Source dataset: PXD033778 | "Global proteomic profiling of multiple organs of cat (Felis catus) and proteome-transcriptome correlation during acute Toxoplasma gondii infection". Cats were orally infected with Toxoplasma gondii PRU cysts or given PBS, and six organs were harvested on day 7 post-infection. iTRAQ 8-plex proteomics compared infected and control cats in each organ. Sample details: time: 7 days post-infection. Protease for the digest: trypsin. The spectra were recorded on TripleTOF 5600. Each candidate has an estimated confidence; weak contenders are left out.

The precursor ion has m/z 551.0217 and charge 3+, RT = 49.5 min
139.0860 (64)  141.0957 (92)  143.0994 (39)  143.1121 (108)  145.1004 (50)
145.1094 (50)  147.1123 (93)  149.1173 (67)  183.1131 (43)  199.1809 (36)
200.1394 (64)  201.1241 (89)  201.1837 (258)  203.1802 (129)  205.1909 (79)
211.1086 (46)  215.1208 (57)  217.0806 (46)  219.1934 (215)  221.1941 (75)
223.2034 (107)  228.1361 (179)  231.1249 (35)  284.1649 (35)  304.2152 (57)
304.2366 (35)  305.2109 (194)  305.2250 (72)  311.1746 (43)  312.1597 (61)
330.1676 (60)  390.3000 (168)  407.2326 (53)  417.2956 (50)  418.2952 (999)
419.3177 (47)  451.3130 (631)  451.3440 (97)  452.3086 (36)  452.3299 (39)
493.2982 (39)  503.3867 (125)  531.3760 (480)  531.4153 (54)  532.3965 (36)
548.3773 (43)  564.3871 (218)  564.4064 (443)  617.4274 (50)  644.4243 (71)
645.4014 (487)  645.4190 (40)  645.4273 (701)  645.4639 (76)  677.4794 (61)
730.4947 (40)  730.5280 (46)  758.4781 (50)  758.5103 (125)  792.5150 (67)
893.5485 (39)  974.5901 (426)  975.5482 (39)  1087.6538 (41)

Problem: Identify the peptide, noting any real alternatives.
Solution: [iTRAQ8plex]-LINLTDILK[iTRAQ8plex]
ID confidence: 0.99

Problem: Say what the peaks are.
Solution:
418.2952 → b1
645.4273 → b3
451.3130 → y1
531.3760 → b2
564.4064 → y2
974.5901 → b6
305.2109 → cleaved tag
390.3000 → a1
503.3867 → a2
758.5103 → b4
792.5150 → y4
677.4794 → y3
330.1676 → internal LTD
617.4274 → a3
217.0806 → internal TD
1087.6538 → b7
893.5485 → y5